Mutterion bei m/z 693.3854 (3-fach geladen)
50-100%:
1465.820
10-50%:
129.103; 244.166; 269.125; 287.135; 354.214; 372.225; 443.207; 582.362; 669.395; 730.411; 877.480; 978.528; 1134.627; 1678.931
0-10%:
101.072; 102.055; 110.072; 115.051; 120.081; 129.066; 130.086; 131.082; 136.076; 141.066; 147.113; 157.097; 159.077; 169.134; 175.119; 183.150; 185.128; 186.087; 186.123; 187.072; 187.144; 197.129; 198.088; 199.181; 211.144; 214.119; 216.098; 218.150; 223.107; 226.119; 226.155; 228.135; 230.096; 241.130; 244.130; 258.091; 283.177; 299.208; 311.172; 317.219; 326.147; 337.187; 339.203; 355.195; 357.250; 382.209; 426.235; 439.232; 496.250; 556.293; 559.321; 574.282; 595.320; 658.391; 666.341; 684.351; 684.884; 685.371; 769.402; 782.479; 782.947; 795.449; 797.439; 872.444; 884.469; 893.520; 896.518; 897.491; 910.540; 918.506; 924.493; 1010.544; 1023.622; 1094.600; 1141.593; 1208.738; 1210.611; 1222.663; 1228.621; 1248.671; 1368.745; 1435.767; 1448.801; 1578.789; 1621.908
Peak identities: y(1) = 147.113 | y(2) = 244.166 | y(3) = 372.225 | y(5) = 582.362 | y(6) = 669.395 | y(7) = 782.479 | y(8) = 910.540 | y(9) = 1023.622 | y(10) = 1208.738 | y(11)(2+) = 684.884 | y(12) = 1465.820 | y(13)(2+) = 782.947 | y(14) = 1621.908 | y(15) = 1678.931 | y(16)(2+) = 896.518 | b(2) = 129.066 | b(3) = 186.087 | b(4) = 287.135 | y(1)-18 = 129.103 | y(1)-17 = 130.086 | y(2)-18 = 226.155 | y(3)-18 = 354.214 | y(3)-17 = 355.195 | y(12)-17 = 1448.801 | b(4)-18 = 269.125 | b(5)-18 = 382.209 | b(6)-18 = 439.232 | b(7)-18 = 496.250 | b(8)-18 = 595.320 | a(2) = 101.072 | int GG = 115.051 | int GT-28 = 131.082 | int GT-18 = 141.066 | int GV = 157.097 | int GT = 159.077 | int VP-28 = 169.134 | int PI-28 = 183.150 | int VP = 197.129 | int GGT-18 = 198.088 | int PI = 211.144 | int GGV = 214.119 | int GGT = 216.098 | int QP = 226.119 | int IGG = 228.135 | int PC[+57.0215]-28 = 230.096 | int PC[+57.0215] = 258.091 | int K[+57.0215]L = 299.208 | int GGVP = 311.172 | int PIQ = 339.203 | int QLSP = 426.235 | int PC[+57.0215]K[+57.0215] = 443.207 | int PC[+57.0215]K[+57.0215]L = 556.293 | int PC[+57.0215]K[+57.0215]LQ = 684.351 | int PC[+57.0215]K[+57.0215]LQL = 797.439
Leading candidate: AGGTIGGVPC[+57.0215]K[+57.0215]LQLSPIQPK
How sure: 90%
Modified residues: carbamidomethylation on C10 and carbamidomethylation on K11
Monoisotopic mass: 2077.1354 Da
Backbone bonds with an ion: 17 of 19
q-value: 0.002
From protein: Variant surface glycoprotein MITAT 1.2 (P26332)
Position in protein: 162-181
Protein's organism: Trypanosoma brucei
Observed mass: 2077.134 Da
Residues whose order the peaks leave open: A1-G2, P16-I17

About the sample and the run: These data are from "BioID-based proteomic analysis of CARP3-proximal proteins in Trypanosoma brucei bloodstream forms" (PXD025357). Sample origin: Trypanosoma brucei. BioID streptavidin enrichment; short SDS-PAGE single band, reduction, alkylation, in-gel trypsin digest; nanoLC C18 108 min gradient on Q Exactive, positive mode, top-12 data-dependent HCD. Proteins were digested with trypsin. The mass spectrometer was Q Exactive. Fragment peaks have been charge-reduced to 1+ wherever their charge could be determined.